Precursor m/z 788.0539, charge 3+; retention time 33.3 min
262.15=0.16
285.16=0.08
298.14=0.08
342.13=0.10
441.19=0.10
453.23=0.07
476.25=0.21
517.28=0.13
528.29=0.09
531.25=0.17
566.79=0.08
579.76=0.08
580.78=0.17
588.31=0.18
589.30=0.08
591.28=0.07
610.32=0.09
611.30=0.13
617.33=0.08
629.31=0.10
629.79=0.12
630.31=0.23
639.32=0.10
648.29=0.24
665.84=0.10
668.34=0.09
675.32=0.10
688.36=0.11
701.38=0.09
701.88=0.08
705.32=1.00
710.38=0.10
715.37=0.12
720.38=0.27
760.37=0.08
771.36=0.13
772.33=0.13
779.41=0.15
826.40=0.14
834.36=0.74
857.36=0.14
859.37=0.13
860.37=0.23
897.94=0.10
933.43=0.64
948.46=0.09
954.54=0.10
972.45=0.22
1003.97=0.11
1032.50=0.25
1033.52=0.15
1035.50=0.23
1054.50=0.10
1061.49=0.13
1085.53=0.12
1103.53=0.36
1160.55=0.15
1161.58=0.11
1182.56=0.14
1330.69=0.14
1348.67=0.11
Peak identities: 705.32 [y(7)], 834.36 [y(8)], 933.43 [y(9)], 1103.53 [y(11)], 720.38 [b(6)], 1032.50 [y(10)], 648.29 [y(6)], 630.31 [b(11)++], 476.25 [internal-KEAF], 531.25 [b(9)++], 580.78 [b(10)++], 262.15 [y(2)], 1160.55 [b(10)], 1330.69 [b(12)], 611.30 [internal-PEDVVA], 1061.49 [b(9)], 715.37 [b(13)++], 1085.53 [y(11)-H2O], 665.84 [b(12)++], 342.13 [internal-PED], 591.28 [y(5)]
Best candidate: MLKEAFPEDVVAVVEGGAEESR
Estimated confidence: 90%
Elemental formula: C102H164N26O36S
Monoisotopic mass: 2361.1522 Da
Precursor error: -5.2 ppm
Intensity explained: 54%
Cleavages seen: 11 of 21
From protein: Aldehyde dehydrogenase (MXAN_6986, Q1CWX3)
Residues: 166-187
Taxon: Myxococcus xanthus
Measured neutral mass: 2361.140 Da
Residues whose order the peaks leave open: M1-F6, P7-D9, A18-E20, S21-R22

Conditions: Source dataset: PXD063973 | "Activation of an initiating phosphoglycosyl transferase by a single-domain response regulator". The sample was taken from Myxococcus xanthus DK 1622. The sample: strain: DK1622 background; material: cells. Protein cleavage by trypsin. Spectra were acquired by HCD fragmentation; the instrument was Orbitrap Exploris 480.